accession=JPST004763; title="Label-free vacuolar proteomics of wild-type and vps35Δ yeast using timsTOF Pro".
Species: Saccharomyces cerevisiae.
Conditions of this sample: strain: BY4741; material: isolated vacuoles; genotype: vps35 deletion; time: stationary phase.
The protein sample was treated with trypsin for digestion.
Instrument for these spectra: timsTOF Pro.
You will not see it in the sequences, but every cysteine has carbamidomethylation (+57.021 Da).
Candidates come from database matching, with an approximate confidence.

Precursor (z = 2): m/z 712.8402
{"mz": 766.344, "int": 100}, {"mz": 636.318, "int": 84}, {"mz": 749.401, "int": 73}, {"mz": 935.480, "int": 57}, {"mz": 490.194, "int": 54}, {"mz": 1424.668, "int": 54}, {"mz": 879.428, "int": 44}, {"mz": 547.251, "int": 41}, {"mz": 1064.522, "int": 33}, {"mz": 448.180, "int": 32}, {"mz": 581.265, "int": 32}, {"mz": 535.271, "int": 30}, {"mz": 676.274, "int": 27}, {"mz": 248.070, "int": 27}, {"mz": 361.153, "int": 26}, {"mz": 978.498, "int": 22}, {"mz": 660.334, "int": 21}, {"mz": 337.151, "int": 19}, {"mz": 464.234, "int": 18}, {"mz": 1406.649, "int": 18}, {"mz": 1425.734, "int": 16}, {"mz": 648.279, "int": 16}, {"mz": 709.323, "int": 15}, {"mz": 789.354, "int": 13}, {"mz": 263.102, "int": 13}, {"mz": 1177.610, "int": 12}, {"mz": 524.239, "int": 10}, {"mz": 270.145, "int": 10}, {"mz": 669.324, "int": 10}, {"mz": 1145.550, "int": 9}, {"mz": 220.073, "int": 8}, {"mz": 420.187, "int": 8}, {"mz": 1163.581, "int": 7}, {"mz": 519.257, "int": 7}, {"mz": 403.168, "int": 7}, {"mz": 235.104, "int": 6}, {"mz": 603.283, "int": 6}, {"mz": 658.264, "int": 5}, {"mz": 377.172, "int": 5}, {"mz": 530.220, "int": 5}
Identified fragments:
| m/z | ion |
|---|---|
| 220.073 | a2 |
| 248.070 | b2 |
| 361.153 | b3 |
| 464.234 | y4 |
| 490.194 | b4 |
| 535.271 | y5 |
| 636.318 | y6 |
| 648.279 | a5 |
| 658.264 | b5-H2O |
| 669.324 | y11++ |
| 676.274 | b5 |
| 749.401 | y7 |
| 789.354 | b6 |
| 935.480 | y8 |
| 1064.522 | y9 |
| 1177.610 | y10 |
| 1424.668 | parent |
Possible sequences:
* SCLEWLTASTEK (99%)
Mods: only the fixed ones | Chemical formula: C61H97N15O22S | Precursor error: +0.4 ppm | Bond coverage: 8 of 11 | From protein: Serine/threonine-protein kinase TOR1 (TOR1, P35169) | Position in protein: 206-217 | Neutral mass: 1423.666 Da | Stretches of unproven order: S9-K12